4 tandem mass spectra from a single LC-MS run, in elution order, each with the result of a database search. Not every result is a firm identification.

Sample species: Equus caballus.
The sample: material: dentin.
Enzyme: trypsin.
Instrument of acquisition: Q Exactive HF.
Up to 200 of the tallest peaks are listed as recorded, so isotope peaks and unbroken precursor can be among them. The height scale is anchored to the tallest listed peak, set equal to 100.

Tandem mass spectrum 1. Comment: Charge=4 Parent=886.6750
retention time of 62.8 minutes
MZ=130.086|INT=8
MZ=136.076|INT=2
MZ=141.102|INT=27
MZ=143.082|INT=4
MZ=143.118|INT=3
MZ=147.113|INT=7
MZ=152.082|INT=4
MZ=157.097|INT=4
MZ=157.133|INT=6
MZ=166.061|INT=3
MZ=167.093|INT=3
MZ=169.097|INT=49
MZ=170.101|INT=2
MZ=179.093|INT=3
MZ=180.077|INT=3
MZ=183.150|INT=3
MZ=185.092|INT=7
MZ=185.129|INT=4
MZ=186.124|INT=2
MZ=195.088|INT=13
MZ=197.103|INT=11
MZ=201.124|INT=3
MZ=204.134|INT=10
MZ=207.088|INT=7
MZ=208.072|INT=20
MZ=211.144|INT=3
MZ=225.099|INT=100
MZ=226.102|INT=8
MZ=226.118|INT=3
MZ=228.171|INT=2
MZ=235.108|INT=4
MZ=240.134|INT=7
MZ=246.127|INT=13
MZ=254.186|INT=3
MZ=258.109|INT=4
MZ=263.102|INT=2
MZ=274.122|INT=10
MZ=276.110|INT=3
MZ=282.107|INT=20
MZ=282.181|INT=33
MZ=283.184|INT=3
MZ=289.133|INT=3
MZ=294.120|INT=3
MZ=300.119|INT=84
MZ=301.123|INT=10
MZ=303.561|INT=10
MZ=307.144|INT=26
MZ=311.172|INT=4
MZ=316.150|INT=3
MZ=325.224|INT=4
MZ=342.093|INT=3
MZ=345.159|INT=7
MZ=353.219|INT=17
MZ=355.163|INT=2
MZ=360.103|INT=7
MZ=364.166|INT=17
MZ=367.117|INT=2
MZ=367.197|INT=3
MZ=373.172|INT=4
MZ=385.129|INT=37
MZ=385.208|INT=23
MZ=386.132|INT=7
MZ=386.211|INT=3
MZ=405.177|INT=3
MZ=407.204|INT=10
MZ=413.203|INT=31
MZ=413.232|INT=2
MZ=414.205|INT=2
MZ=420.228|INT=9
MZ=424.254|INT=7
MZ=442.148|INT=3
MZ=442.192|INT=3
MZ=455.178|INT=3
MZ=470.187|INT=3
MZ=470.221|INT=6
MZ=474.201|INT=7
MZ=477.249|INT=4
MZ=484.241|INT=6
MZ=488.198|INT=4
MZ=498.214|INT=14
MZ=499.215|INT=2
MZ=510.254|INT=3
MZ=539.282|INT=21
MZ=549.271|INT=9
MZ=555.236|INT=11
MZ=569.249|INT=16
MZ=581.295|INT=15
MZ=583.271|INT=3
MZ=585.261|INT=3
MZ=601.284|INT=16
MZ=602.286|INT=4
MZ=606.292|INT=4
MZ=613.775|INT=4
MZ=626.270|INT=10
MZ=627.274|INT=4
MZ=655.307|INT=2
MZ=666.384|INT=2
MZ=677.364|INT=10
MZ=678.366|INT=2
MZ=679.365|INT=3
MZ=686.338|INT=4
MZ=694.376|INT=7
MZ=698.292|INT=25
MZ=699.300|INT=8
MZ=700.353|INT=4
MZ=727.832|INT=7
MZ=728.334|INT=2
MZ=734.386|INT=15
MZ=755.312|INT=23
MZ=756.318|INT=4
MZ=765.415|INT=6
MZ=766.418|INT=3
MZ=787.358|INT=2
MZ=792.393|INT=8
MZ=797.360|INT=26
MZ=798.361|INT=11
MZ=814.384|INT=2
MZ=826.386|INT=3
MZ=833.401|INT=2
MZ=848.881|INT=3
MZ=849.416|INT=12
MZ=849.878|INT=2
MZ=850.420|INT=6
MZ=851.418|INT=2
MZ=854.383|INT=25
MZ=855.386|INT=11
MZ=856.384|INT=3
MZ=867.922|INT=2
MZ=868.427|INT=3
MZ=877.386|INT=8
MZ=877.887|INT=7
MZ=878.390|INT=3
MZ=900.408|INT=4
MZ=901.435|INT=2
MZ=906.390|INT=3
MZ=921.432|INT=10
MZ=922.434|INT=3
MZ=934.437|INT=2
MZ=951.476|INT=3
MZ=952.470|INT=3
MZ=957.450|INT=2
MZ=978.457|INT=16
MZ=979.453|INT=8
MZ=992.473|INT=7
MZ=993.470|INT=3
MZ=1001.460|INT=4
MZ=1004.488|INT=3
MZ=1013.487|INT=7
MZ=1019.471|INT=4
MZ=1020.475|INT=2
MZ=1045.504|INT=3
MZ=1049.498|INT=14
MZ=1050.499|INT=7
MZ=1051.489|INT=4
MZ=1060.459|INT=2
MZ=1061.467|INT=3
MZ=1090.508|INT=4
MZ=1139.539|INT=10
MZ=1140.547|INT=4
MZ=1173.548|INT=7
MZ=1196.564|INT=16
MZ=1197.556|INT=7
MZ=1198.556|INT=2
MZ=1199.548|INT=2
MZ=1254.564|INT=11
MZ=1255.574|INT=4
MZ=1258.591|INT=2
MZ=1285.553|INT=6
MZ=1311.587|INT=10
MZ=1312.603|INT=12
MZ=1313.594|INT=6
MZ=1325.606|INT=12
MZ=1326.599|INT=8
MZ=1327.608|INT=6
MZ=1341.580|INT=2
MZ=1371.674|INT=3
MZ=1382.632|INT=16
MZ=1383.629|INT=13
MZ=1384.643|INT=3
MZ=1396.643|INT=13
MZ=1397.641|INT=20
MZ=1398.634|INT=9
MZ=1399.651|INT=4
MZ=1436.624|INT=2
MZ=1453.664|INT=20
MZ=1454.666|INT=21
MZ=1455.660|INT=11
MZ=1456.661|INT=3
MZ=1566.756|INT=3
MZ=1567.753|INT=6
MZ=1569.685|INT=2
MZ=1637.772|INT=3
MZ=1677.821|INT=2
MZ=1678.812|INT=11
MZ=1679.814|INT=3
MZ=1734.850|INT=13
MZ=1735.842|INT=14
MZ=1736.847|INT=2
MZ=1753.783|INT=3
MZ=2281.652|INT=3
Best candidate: SHC[+57.0215]IAEVKE[+57.0215]DDLPSDLPALAADFAEDKEIC[+57.0215]K (confidence 20%); alternatively SHC[+57.0215]IAE[+57.0215]VKEDDLPSDLPALAADFAEDKEIC[+57.0215]K (confidence 20%); alternatively SHC[+57.0215]IAEVK[+57.0215]EDDLPSDLPALAADFAEDKEIC[+57.0215]K (confidence 15%); alternatively SHC[+57.0215]IAEVKED[+57.0215]DLPSDLPALAADFAEDKEIC[+57.0215]K (confidence 15%)
The doubt is over which residue is modified.
Fragment annotation, assuming the first: 147.113 y_1 +K, 307.144 y_2 +C[+57.0215], 420.228 y_3 +I, 549.271 y_4 +E, 677.364 y_5 +K, 792.393 y_6 +D, 921.432 y_7 +E, 992.473 y_8 +A, 1139.539 y_9 +F, 1254.564 y_10 +D, 1325.606 y_11 +A, 1396.643 y_12 +A, 1677.821 y_15 +PAL, 1045.504 y_19^2, 225.099 b_2 +SH, 385.129 b_3 +C[+57.0215], 498.214 b_4 +I, 569.249 b_5 +A, 698.292 b_6 +E, 797.360 b_7 +V, 613.775 b_10^2 +KE[+57.0215]D, 1341.580 b_11 +D, 1454.666 b_12 +L, 727.832 b_12^2, 1753.783 b_15 +PSD, 877.386 b_15^2, 585.261 b_15^3, 655.307 b_17^3 +LP, 130.086 y_1-NH3, 289.133 y_2-H2O, 207.088 b_2-H2O, 367.117 b_3-H2O, 197.103 a_2, 470.221 a_4, 258.109 int. AAD, 282.107 int. PSD-H2O, 282.181 int. LPA, 300.119 int. PSD, 316.150 int. SDL, 345.159 int. C[+57.0215]IA, 353.219 int. PALA, 355.163 int. EDK-H2O, 373.172 int. EDK, 405.177 int. AADF, 413.203 int. DLPS, 424.254 int. PALAA, 474.201 int. C[+57.0215]IAE, 510.254 int. PSDLP, 539.282 int. PALAAD, 581.295 int. PSDLPA, 226.102 b_2+i, 283.184 int. LPA+i, 301.123 int. PSD+i, 386.132 b_3+i, 414.205 int. DLPS+i, 499.215 b_4+i, 678.366 y_5+i, 699.300 b_6+i, 728.334 b_12^2+i, 798.361 b_7+i, 877.887 b_15^2+i, 878.390 b_15^2+2i, 922.434 y_7+i, 993.470 y_8+i, 1140.547 y_9+i, 1255.574 y_10+i, 1326.599 y_11+i, 1327.608 y_11+2i, 1397.641 y_12+i, 1398.634 y_12+2i, 1455.660 b_12+i, 1456.661 b_12+2i

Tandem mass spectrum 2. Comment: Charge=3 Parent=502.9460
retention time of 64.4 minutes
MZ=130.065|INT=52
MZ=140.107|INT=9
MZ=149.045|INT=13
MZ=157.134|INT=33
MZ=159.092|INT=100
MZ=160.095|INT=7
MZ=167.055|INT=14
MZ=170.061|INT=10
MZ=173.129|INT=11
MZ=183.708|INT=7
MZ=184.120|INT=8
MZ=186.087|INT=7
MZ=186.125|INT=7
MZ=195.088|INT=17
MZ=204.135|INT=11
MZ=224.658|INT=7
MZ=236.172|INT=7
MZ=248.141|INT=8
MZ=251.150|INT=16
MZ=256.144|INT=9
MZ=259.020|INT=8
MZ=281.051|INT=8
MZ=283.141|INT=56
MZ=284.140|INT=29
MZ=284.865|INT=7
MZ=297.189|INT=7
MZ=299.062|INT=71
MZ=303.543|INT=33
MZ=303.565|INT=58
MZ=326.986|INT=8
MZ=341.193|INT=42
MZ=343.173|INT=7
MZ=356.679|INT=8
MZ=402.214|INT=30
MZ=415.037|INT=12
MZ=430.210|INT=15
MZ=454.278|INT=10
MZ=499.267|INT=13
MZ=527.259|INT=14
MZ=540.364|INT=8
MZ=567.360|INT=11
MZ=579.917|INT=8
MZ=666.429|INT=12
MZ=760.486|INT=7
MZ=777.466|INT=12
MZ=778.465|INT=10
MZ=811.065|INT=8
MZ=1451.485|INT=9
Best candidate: PGQFPWQVLLHGK (confidence 99%)
Modified residues: none | Calculated mass: 1505.8143 Da | Order not fixed by the main ion series: P1-Q3, W6-Q7, G12-K13
Fragment annotation: 204.135 y_2 +GK, 341.193 y_3 +H, 454.278 y_4 +L, 567.360 y_5 +L, 666.429 y_6 +V, 283.141 b_3 +PGQ, 430.210 b_4 +F, 527.259 b_5 +P, 186.125 y_2-H2O, 777.466 y_7-NH3, 402.214 a_4, 499.267 a_5, 159.092 immonium W, 160.095 immonium W+i, 778.465 y_7-NH3+i

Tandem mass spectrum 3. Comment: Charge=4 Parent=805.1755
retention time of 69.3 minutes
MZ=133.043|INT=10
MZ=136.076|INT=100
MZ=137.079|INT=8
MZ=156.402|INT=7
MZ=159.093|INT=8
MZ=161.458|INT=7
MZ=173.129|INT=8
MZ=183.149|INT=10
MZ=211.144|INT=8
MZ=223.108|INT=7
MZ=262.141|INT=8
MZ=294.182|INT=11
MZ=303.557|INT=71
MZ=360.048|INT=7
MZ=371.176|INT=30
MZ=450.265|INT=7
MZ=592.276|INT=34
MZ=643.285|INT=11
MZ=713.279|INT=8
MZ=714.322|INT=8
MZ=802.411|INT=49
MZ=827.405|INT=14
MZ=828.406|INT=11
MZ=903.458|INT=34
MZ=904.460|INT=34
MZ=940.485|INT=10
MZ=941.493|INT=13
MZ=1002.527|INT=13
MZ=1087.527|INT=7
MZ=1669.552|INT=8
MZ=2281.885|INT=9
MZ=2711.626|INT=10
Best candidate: YNHDIALLELDKPLTLNSYVTPIC[+57.0215]VADK selected as M+2 (confidence 90%)
Modified residues: carbamidomethylation on C24 | Calculated mass: 3214.6584 Da | Order not fixed by the main ion series: Y1-I5, E9-Y19, P22-I23, C24-A26, D27-K28
Fragment annotation: 262.141 y_2 +DK, 592.276 y_5 +C[+57.0215]VA, 802.411 y_7 +PI, 903.458 y_8 +T, 1002.527 y_9 +V, 643.285 b_5, 714.322 b_6 +A, 827.405 b_7 +L, 940.485 b_8 +L, 183.149 int. PL-CO, 211.144 int. PL, 371.176 int. PIC[+57.0215], 133.043 immonium C(cam), 136.076 immonium Y, 137.079 immonium Y+i, 828.406 b_7+i, 904.460 y_8+i, 941.493 b_8+i

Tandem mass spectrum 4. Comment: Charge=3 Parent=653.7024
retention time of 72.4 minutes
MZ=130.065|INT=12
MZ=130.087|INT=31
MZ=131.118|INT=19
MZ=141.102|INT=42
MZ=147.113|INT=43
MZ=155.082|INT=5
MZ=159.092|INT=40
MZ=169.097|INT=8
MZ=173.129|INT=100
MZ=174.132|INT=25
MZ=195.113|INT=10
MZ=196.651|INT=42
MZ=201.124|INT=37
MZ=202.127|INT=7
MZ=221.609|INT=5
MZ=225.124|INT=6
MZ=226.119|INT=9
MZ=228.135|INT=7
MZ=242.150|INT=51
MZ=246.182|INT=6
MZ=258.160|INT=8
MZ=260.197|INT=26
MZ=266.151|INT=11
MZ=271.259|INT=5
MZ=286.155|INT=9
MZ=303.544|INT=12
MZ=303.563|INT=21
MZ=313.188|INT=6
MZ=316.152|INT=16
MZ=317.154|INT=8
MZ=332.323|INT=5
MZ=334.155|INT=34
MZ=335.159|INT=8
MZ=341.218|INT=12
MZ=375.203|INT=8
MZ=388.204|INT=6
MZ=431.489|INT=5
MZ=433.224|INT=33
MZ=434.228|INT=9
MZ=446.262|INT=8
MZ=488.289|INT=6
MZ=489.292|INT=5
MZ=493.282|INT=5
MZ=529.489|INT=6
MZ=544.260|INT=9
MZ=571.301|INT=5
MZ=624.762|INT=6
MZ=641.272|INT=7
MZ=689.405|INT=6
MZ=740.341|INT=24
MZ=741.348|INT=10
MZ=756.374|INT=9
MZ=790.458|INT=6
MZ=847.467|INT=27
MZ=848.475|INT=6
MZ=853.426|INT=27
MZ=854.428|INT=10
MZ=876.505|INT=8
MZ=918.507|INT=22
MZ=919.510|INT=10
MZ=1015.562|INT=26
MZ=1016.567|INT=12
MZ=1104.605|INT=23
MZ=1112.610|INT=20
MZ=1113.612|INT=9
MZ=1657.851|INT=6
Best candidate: IQVFWVAPPAGTGC[+57.0215]VILK selected as M+3 (confidence 99%)
Modified residues: carbamidomethylation on C14 | Calculated mass: 1955.0703 Da | Order not fixed by the main ion series: I1-Q2, W5-A7, G13-I16
Fragment annotation: 147.113 y_1 +K, 260.197 y_2 +L, 689.405 y_6, 790.458 y_7 +T, 847.467 y_8 +G, 918.507 y_9 +A, 1015.562 y_10 +P, 1112.610 y_11 +P, 242.150 b_2 +IQ, 341.218 b_3 +V, 488.289 b_4 +F, 130.087 y_1-NH3, 225.124 b_2-NH3, 226.119 int. PAG, 266.151 int. APP, 375.203 int. QVF, 433.224 int. VFW, 159.092 immonium W, 434.228 int. VFW+i, 848.475 y_8+i, 919.510 y_9+i, 1016.567 y_10+i, 1113.612 y_11+i